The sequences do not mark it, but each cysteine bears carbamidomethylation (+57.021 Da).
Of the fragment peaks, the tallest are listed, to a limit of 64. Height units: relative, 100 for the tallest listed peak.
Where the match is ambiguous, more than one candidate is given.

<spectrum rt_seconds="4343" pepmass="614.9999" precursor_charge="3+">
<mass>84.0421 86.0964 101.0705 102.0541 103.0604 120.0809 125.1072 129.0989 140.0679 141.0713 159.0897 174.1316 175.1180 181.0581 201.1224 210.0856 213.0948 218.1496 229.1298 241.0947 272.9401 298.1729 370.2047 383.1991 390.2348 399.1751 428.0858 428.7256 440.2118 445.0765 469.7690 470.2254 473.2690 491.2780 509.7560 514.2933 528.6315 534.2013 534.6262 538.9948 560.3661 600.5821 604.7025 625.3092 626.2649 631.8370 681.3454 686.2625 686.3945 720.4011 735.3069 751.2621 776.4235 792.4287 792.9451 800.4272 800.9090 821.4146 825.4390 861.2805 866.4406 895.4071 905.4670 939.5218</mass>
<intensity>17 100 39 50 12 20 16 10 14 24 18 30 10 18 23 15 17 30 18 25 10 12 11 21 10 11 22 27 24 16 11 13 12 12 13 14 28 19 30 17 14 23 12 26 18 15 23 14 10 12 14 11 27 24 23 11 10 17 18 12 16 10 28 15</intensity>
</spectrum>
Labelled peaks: 218.15 y2 +AK, 390.23 y4 +TA, 491.28 y5 +T, 776.42 y8 +GGK[+43.0058], 905.47 y9 +E, 201.12 b2 +LS, 298.17 b3 +P, 470.23 b5 +GD, 825.44 b8 +IIE, 473.27 y5-H2O, 86.10 imm. L/I, 102.05 imm. E
Best hit: LSPGDIIEIEGGK[+43.0058]TTAAK
Match confidence: 0.90
Also possible: none
PTMs: carbamylation on K13
Formula: C79H135N21O29
Bonds covered: 9 of 17

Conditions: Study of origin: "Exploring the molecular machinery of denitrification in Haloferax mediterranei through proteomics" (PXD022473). The sample is from Haloferax mediterranei ATCC 33500. Sample conditions: strain: R-4 (ATCC 33500); material: membrane fraction (detergent micelles); genotype: wild type; treatment: anaerobic with 50 mM nitrate (denitrifying); time: 6 days anaerobic incubation; medium: 20% salt water with 0.5% yeast extract; extract: Triton X-100 solubilised membrane proteins; method: reversed-phase peptide LC, positive ESI QTOF, Auto MS/MS. Proteolytic enzyme: trypsin. Fragmented by CID.